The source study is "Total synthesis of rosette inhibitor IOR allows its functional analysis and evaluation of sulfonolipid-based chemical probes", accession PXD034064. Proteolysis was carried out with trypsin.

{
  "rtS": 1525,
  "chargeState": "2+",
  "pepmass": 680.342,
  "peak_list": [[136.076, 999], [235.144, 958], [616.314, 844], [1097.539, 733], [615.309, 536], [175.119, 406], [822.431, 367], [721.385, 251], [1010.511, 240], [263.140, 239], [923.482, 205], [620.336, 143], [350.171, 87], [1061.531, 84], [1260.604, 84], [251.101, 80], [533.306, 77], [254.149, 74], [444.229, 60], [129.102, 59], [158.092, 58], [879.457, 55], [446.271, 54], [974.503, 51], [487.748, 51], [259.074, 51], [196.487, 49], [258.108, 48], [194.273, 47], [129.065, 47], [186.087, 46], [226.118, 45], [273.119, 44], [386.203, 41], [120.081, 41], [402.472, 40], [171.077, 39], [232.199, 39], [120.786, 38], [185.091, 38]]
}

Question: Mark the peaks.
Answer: 175.12 y1 +R, 446.27 y4 +AVT, 533.31 y5 +S, 620.34 y6 +S, 721.39 y7 +T, 822.43 y8 +T, 923.48 y9 +T, 1010.51 y10 +S, 1097.54 y11 +S, 1260.60 y12 +Y, 263.14 b2 +VY, 350.17 b3 +S, 158.09 y1-NH3, 235.14 a2, 251.10 int YS, 136.08 immonium Y

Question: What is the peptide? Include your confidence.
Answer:
#1 VYSSTTTSSAVTR (confidence 99%)

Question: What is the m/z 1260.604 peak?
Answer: Ion y12 is the peak at m/z 1260.604: the last 12 residues (YSSTTTSSAVTR), charge 1+.

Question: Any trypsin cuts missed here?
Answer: No site was missed.

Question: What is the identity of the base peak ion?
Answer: The ion at m/z 136.076 is immonium Y, corresponding to the immonium ion of tyrosine.

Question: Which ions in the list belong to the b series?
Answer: b2 and b3.